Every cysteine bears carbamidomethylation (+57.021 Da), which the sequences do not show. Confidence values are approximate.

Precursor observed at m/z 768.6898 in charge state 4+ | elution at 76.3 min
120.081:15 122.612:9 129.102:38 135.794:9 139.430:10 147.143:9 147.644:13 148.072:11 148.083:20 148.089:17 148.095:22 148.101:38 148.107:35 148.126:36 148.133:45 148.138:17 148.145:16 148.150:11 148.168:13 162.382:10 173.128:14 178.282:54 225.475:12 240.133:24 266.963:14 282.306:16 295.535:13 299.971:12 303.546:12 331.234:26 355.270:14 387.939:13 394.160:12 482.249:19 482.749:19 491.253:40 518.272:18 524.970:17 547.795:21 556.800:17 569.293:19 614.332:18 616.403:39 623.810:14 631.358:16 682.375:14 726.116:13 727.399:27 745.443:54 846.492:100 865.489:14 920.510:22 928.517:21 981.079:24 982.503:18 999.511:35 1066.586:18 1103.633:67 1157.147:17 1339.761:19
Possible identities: {"EGIEKGIANSILIKFNQIGSLTETLAAIK": "90%"}
Modified residues: none
Chemical formula: C138H235N35O43
Calculated monoisotopic mass: 3070.7278 Da
Precursor error: +0.7 ppm
Bond coverage: 9 of 28
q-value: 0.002
Protein: Enolase (eno, P0A6Q1)
Neutral mass: 3070.730 Da
Stretches of unproven order: E1-I7, A8-S10, L12-Q17, G19-L21, T24-A26, A27-K29
Peak annotations: {"120.08": "F immonium", "129.10": "y1-H2O", "331.23": "y3", "355.27": "LIK internal", "491.25": "b10-H2O++", "518.27": "KFNQ internal", "547.80": "b11-H2O++", "556.80": "b11++", "616.40": "y6", "727.40": "b7", "745.44": "y7", "846.49": "y8", "928.52": "b17++", "999.51": "b10", "1103.63": "y11"}

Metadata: This sample is of Escherichia coli origin. Experimental condition: material: Fanconi anaemia monoubiquitin ligase complex; extract: SCX fractionation; fraction: SCX 17. Protease used: trypsin. Spectra from Q Exactive.